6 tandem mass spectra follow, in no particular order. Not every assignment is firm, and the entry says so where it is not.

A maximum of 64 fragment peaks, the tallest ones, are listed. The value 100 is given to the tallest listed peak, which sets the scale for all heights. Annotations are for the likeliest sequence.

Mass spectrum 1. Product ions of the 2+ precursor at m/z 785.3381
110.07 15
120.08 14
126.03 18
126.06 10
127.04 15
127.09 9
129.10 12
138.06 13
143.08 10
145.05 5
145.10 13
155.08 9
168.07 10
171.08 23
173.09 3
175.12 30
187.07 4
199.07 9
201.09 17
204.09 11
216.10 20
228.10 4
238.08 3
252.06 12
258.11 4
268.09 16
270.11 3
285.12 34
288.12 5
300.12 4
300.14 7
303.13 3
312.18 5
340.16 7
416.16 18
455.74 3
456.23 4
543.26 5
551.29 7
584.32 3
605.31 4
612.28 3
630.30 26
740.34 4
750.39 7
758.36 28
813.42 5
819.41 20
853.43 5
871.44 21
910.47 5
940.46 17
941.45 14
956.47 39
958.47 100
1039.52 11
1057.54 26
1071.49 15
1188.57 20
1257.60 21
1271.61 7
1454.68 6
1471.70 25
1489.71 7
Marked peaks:
175.12,y1 +R
551.29,y4 +TFQ
750.39,y6 +AQ
201.09,b2 +AE
288.12,b3 +S
819.41,y7-H3PO4
956.47,y8-H3PO4
1071.49,y9-H3PO4
1271.61,y11-H3PO4
270.11,b3-H2O
173.09,a2
110.07,imm. H
120.08,imm. F
Likeliest peptide: AESLDHS[Phospho]AQTFQR (prob. 99%)

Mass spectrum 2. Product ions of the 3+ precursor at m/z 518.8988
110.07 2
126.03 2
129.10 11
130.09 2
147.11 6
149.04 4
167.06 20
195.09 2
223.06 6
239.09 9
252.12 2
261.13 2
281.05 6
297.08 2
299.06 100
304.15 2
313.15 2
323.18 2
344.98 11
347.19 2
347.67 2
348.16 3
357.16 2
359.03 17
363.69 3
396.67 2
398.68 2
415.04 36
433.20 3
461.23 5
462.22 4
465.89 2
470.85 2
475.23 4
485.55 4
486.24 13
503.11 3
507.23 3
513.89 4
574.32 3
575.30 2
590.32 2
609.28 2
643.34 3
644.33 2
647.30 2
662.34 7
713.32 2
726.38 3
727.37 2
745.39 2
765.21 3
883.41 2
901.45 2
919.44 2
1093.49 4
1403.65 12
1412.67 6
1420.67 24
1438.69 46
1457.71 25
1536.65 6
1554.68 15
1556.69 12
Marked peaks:
147.11,y1 +K
347.19,y3 +AQ[Deamidated]
462.22,y4 +D
575.30,y5 +L
662.34,y6 +S
323.18,b3 +KGH
313.15,b6++ +SQS
1093.49,b10
129.10,y1-H2O
130.09,y1-NH3
644.33,y6-H2O
745.39,y7-H2O
919.44,y9-H3PO4
261.13,b5-NH3++
304.15,b6-H2O++
347.67,b7-H3PO4++
486.24,parent-H3PO4+++
1554.68,parent
110.07,imm. H
Likeliest peptide: KGHSQSS[Phospho]TSLDAQ[Deamidated]K (prob. 85%); alternatively none of these (prob. 15%)

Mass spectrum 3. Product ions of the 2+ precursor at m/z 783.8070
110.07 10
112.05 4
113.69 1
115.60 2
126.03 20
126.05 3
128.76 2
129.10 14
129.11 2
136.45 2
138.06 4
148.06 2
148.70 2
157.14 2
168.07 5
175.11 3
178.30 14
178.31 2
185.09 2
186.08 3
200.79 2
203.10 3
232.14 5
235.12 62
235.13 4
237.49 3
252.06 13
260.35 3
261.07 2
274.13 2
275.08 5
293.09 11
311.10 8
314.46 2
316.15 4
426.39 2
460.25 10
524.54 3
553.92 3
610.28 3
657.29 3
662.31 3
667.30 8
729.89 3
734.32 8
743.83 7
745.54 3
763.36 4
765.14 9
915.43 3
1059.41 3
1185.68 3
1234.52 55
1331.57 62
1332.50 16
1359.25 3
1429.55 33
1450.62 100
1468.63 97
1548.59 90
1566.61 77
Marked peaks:
232.14,y2 +GR
460.25,y4 +VE
662.31,y6 +SD
763.36,y7 +T
1332.50,y12
1429.55,y13 +P
235.12,b2 +HP
1234.52,y12-H3PO4
1331.57,y13-H3PO4
274.13,b3-H2O
1566.61,parent
110.07,imm. H
Likeliest peptide: HPGSES[Phospho]ETSDVEGR (prob. 85%); alternatively HPGS[Phospho]ESETSDVEGR (prob. 10%)
Localization is not certain.

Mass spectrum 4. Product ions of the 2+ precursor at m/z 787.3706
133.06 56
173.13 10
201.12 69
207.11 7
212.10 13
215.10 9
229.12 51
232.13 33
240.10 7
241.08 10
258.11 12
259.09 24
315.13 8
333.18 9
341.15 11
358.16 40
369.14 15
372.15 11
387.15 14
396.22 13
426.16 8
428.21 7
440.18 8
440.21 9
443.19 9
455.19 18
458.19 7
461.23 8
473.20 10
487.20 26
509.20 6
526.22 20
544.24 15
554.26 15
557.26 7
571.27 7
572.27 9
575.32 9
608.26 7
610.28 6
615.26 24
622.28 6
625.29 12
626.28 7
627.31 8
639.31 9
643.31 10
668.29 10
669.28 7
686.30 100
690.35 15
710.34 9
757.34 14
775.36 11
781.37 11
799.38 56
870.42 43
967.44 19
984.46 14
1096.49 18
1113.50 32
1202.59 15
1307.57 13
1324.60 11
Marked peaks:
133.06,y1 +N
232.13,y2 +V
333.18,y3 +T
461.23,y4 +Q
775.36,y7 +ANE
229.12,b2 +DL
358.16,b3 +E
487.20,b4 +E
615.26,b5 +Q
686.30,b6 +A
799.38,b7 +L
870.42,b8 +A
984.46,b9 +N
1113.50,b10 +E
215.10,y2-NH3
572.27,y5-H2O
668.29,b6-H2O
669.28,b6-NH3
781.37,b7-H2O
967.44,b9-NH3
1324.60,b12-H2O
201.12,a2
240.10,int. EQ-H2O
241.08,int. EE-H2O
258.11,int. EQ
259.09,int. EE
315.13,int. ANE
369.14,int. EEQ-H2O
372.15,int. NEQ
387.15,int. EEQ
428.21,int. LANE
443.19,int. ANEQ
458.19,int. EEQA
473.20,int. NEQT
Likeliest peptide: DLEEQALANEQTVN (prob. 99%)

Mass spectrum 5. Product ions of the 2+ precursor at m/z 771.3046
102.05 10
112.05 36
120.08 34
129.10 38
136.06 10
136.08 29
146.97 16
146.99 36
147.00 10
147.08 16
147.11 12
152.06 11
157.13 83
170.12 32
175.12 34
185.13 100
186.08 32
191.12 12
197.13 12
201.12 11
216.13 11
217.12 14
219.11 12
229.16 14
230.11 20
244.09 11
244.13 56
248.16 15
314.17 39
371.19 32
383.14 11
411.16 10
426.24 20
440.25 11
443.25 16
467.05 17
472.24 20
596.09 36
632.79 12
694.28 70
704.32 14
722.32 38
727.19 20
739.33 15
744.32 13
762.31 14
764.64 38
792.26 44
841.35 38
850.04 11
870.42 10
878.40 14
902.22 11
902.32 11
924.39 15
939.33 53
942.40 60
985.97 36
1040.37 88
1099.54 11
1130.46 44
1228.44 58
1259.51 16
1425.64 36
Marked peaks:
175.12,y1 +R
792.26,y6
939.33,y7 +F
1040.37,y8 +T
1228.44,y10 +GM
185.13,b2 +AL
314.17,b3 +E
371.19,b4 +G
694.28,y6-H3PO4
841.35,y7-H3PO4
942.40,y8-H3PO4
1130.46,y10-H3PO4
1259.51,y11-H3PO4
157.13,a2
722.32,parent-H3PO4++
762.31,parent-H2O++
102.05,imm. E
120.08,imm. F
Likeliest peptide: ALEGMTFSES[Phospho]M[Oxidation]SR (prob. 50%); alternatively ALEGMTFSESM[Oxidation]S[Phospho]R (prob. 40%); alternatively ALEGMTFS[Phospho]ESM[Oxidation]SR (prob. 5%)
Localization is not certain.

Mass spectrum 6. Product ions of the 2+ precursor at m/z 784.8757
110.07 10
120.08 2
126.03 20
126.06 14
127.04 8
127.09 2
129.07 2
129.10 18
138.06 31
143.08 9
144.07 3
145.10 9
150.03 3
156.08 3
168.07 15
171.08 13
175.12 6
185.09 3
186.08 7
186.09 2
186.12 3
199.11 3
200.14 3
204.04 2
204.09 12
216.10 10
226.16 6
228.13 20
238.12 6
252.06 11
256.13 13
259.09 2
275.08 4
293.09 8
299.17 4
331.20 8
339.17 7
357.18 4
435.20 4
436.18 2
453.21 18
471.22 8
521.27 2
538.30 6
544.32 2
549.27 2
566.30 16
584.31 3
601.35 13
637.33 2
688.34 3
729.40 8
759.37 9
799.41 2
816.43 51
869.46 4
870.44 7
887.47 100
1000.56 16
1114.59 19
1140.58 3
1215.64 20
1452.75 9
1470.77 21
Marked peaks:
331.20,y3 +PSK
544.32,y5 +GR
601.35,y6 +G
729.40,y7 +Q
816.43,y8 +S
887.47,y9 +A
1000.56,y10 +I
1114.59,y11 +N
1215.64,y12 +T
129.10,y1-H2O
799.41,y8-NH3
869.46,y9-H2O
256.13,b3-H3PO4
357.18,b4-H3PO4
471.22,b5-H3PO4
584.31,b6-H3PO4
870.44,b9-H3PO4
1140.58,b12-H3PO4
185.09,int. PS
186.09,int. QG
200.14,int. NI-CO
216.10,int. TN
228.13,int. NI
299.17,int. NIA
Likeliest peptide: S[Phospho]SVTNIASQGGRPSK (prob. 70%); alternatively SS[Phospho]VTNIASQGGRPSK (prob. 30%)
Localization is not certain.

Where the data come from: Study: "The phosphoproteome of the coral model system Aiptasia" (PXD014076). Organism of origin: Exaiptasia diaphana. Recorded for this sample: material: whole anemones; extract: TiO2 phosphopeptide enrichment after high pH fractionation. Proteolysis was carried out with trypsin. These are deconvoluted peaks, so an ion of higher charge, the precursor included, can appear at its 1+ m/z.